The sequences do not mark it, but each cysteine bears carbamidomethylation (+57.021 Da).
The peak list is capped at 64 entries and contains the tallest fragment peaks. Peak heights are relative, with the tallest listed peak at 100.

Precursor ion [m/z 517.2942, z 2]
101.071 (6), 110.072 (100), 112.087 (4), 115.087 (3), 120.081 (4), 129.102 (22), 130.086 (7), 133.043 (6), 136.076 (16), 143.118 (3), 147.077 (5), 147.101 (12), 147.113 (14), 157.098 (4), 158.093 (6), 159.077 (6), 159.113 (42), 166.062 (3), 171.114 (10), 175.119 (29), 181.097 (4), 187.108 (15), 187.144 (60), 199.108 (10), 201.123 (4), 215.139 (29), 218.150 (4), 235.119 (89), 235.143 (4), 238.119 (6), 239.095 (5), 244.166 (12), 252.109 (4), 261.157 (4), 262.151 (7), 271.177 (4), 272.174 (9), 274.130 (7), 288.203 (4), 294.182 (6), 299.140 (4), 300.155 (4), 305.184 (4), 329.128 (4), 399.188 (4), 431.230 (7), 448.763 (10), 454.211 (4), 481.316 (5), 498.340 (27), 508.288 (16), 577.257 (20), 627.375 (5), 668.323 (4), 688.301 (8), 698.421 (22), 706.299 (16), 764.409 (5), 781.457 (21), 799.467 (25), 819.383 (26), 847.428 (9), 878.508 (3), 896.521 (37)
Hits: {"HPTAEPLLR": 0.99}
Error: +2.1 ppm; Intensity explained: 49%; Bonds covered: 6 of 8; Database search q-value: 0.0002; From protein: AAA+ ATPase domain-containing protein (CHLRE_17g747247v5, A0A2K3CS49); Precursor neutral mass: 1032.574 Da; Order taken from the database: A4-E5, P6-L7
Peaks accounted for:
mz,ion
110.072,immonium H
112.087,immonium R-NH3
158.093,y1-NH3+
171.114,PT-CO internal
175.119,y1+
181.097,PT-H2O internal
199.108,PT internal
235.119,b2+
271.177,y2-NH3+
288.203,y2+
399.188,PTAE internal
448.763,y8++
481.316,y4-NH3+
498.340,y4+
508.288,prec-H2O++
698.421,y6+
781.457,y7-H2O+
799.467,y7+
878.508,y8-H2O+
896.521,y8+

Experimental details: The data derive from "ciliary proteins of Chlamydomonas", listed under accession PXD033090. Taxonomy: Chlamydomonas reinhardtii. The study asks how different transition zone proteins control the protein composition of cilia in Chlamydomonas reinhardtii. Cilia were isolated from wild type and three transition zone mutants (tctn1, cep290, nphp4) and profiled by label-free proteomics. Experimental condition: strain: 21gr (CC-1690, mt+); genotype: wild type; material: cilia. Digested with trypsin. Spectra from Q Exactive HF, fragmentation method HCD.